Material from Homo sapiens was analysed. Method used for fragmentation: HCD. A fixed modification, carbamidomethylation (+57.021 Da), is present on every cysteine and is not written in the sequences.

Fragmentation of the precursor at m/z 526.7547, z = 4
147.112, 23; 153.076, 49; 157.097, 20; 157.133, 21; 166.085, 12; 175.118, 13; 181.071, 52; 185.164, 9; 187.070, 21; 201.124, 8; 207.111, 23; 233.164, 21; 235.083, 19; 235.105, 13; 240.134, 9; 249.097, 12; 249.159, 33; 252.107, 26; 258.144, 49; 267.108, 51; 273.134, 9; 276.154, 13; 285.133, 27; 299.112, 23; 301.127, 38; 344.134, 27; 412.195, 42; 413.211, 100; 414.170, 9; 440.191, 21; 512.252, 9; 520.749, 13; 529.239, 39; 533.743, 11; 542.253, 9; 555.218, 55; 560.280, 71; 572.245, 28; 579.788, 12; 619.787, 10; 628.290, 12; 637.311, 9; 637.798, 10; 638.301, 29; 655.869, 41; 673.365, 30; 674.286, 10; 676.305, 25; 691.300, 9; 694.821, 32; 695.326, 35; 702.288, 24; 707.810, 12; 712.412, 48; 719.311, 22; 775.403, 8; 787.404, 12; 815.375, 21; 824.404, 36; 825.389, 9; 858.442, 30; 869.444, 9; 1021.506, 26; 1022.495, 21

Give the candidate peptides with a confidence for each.
(+43.01)-HYLDFINHYANLFHEK
Match confidence: very high, 99%

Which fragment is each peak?
- y1, 147.112
- a1, 153.076
- b1, 181.071
- y3²⁺, 207.111
- internal YA, 235.105
- internal HE-H2O, 249.097
- internal NH, 252.107
- y2-H2O, 258.144
- internal HE, 267.108
- internal HY-CO, 273.134
- y2, 276.154
- internal FH, 285.133
- internal HY, 301.127
- b2, 344.134
- y3, 413.211
- b8-NH3²⁺, 533.743
- b8²⁺, 542.253
- y4, 560.280
- b4, 572.245
- y9²⁺, 579.788
- y10-NH3²⁺, 628.290
- y5, 673.365
- b11-NH3²⁺, 707.810
- b5, 719.311
- y6, 787.404
- y13²⁺, 824.404
- y7, 858.442
- y8, 1021.506

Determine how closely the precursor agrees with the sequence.
Since the calculated m/z is 526.7563, the error works out to -3.1 ppm.